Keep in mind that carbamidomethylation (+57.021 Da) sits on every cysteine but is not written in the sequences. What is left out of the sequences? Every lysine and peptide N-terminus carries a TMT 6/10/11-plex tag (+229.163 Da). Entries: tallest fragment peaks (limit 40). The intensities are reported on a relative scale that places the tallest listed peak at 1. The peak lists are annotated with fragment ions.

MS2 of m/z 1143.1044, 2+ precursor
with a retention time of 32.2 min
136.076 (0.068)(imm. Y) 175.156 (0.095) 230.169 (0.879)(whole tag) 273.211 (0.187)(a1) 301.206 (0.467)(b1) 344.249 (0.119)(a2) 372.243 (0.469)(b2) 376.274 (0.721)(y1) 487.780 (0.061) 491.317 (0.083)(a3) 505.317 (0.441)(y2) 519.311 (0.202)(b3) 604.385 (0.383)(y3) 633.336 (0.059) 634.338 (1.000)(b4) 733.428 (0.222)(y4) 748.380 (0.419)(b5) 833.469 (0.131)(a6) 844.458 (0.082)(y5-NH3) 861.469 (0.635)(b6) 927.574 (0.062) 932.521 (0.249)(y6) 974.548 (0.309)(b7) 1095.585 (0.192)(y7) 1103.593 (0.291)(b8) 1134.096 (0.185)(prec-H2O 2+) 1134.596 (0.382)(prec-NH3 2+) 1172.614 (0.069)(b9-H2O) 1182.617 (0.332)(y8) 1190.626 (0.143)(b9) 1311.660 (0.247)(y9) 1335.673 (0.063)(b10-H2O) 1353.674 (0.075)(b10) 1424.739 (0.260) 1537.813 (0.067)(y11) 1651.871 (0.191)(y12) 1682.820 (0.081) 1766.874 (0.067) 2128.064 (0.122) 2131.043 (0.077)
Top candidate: AAFDNLLESYAQEVEK
Conf.: secure, 99%
Competing matches: none
Molecular formula: C97[13C]8H163N21[15N]2O33 | Calculated mass: 2284.1993 Da | Matched intensity: 91% | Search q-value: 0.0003

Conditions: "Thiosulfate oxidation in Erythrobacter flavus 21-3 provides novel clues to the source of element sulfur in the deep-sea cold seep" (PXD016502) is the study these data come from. The sample originates from Qipengyuania flava. Sample details: strain: 21-3; genome: CP032228; material: cells; genotype: wild type; medium: 2216E marine broth in artificial seawater. Enzyme: trypsin. Recorded with HCD fragmentation (instrument: Q Exactive Plus).